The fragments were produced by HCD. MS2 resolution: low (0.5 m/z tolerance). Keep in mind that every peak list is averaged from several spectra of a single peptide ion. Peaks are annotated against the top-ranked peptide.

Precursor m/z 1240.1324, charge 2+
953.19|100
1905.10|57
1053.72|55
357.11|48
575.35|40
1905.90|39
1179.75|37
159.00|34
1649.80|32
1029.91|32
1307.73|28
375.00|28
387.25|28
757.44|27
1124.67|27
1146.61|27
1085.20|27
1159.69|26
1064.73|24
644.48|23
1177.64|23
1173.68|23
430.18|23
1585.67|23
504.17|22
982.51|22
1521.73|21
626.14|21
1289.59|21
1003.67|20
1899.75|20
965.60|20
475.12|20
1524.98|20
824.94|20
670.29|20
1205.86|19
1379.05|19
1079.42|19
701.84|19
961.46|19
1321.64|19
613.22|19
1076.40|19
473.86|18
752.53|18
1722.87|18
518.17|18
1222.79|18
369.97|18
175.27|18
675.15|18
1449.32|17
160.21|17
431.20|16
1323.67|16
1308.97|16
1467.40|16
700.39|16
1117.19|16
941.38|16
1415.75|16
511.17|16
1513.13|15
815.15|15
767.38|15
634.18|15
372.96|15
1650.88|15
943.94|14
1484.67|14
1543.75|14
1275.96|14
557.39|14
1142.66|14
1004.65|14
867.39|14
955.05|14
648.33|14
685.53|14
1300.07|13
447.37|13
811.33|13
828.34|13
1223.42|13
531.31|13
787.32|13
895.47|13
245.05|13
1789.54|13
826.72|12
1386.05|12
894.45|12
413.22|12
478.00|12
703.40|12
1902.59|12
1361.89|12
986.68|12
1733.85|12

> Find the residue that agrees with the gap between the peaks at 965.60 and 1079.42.
Peak-to-peak difference 113.82; matches asparagine (N), residue mass 114.04.

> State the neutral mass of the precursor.
2478.250 Da, where the mass equals 2 times (m/z − 1.00728).

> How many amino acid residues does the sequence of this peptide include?
Length: 24 residues.

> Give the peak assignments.
y19++ = 953.19; y19 = 1905.10; b3-H2O = 357.11; b5 = 575.35; Imm-W = 159.00; y16 = 1649.80; y12 = 1307.73; b3 or y3 = 375.00; y7 = 757.44; y6 = 644.48; b16 = 1585.67; y20++ = 1003.67; y9 = 965.60; y10 = 1079.42; b17 = 1722.87; y1 = 175.27; b9-H2O = 941.38; y16 isotope = 1650.88; b5-H2O = 557.39; y2-NH3 = 245.05; y8 = 894.45

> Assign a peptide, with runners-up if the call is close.
1) STWVTPSAEAAAEVNAHLTAPLSR	0.95